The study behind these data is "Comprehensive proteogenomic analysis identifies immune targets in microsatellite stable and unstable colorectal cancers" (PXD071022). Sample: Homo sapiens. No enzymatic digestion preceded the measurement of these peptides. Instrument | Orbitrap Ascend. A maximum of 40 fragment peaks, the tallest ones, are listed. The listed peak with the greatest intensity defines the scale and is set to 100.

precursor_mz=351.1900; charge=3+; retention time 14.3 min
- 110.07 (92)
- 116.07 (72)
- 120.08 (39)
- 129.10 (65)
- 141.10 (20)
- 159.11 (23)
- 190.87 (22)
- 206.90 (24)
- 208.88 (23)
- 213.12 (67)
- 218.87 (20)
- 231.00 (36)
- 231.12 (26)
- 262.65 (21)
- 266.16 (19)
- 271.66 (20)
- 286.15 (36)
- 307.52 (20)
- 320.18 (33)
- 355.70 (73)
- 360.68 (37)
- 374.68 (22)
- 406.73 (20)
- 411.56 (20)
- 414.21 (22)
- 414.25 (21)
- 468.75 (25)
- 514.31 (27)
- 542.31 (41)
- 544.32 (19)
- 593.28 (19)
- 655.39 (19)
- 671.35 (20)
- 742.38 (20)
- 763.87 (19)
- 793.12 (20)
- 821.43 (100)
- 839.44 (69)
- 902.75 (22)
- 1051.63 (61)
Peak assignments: 116.07 = y1 +P, 213.12 = y2 +P, 286.15 = b2 +RE, 414.25 = b3 +K, 542.31 = b4 +Q, 271.66 = b4++, 320.18 = b5++ +P, 355.70 = b6++ +A, 839.44 = b7 +E, 468.75 = b8++ +P, 262.65 = b4-H2O++, 821.43 = b7-H2O, 514.31 = a4
ID: REKQPAEPP
Probability: 99%
Other candidates: none in contention
Matched intensity: 44%
Bond coverage: 7 of 8
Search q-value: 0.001
Taxon: Homo sapiens